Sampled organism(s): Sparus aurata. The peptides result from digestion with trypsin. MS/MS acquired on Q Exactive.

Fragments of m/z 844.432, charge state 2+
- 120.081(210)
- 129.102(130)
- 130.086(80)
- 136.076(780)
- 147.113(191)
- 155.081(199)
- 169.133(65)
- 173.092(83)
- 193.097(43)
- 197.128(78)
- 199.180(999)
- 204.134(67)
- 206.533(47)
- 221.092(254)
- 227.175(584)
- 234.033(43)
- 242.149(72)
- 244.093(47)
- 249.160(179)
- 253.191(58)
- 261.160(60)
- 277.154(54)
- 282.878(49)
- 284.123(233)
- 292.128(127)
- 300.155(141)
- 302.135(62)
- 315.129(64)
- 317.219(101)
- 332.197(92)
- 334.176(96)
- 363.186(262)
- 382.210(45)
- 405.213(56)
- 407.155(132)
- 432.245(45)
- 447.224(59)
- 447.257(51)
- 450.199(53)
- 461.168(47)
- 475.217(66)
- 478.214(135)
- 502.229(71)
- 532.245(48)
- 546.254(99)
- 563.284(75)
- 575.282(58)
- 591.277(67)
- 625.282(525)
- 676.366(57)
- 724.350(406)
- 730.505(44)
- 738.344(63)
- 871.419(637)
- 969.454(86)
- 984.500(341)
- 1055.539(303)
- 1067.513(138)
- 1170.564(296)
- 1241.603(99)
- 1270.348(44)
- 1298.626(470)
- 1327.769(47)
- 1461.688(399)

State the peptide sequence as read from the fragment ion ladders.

Precursor (2+) at m/z 844.432: neutral mass 1686.849 Da.

y-ion series, C-terminus onward, starting at 19.018 (water plus a proton):
y1 147.113: +128.095 = K
y3 363.186: +216.073 = a gap that fits D + T, or E + S (order open)
y4 478.214: +115.028 = D
y5 625.282: +147.068 = F
y6 724.350: +99.068 = V
y7 871.419: +147.069 = F
y8 984.500: +113.081 = L/I
y9 1055.539: +71.039 = A
y10 1170.564: +115.025 = D
y11 1241.603: +71.039 = A
y12 1298.626: +57.023 = G
y13 1461.688: +163.062 = Y
Gap between the last y ion and the whole peptide (MH+): 226.17 = maybe L/I + L/I

In the b series, reading runs from the N-terminus and begins at a proton (1.007):
b2 227.175: +226.168 = maybe L/I + L/I
b4 447.257: +220.082 = a gap that fits G + Y (order open)

Reading, N- to C-terminus: <226.168>YGADALFVFD<216.073>K (unresolved stretches are given as masses). Leu and Ile weigh the same, so both are written L.

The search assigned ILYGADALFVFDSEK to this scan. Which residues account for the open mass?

IL accounts for the 226.168 gap (calc. 226.168).
SE accounts for the 216.073 gap (calc. 216.075).
The whole peptide comes to 1686.850 Da, against 1686.849 measured.

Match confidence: 99%
Annotated peaks:
a(2)+: 199.180
imm. Y: 136.076
y(7)+: 871.419
b(2)+: 227.175
y(5)+: 625.282
y(12)+: 1298.626
y(6)+: 724.350
y(13)+: 1461.688
y(8)+: 984.500
y(9)+: 1055.539
y(10)+: 1170.564
y(3)+: 363.186
int. YG: 221.092
imm. F: 120.081
y(1)+: 147.113
int. LY-CO: 249.160
int. DAL: 300.155
y(4)+: 478.214
int. YGAD: 407.155
y(1)-H2O+: 129.102
int. YGA: 292.128
y(11)+: 1241.603
int. LYG: 334.176
int. ALF: 332.197
y(1)-NH3+: 130.086
int. GADA: 315.129
int. LF: 261.160
int. DALF: 447.224
int. LYGA: 405.213
int. LY: 277.154
b(4)+: 447.257
int. GAD: 244.093
int. YG-CO: 193.097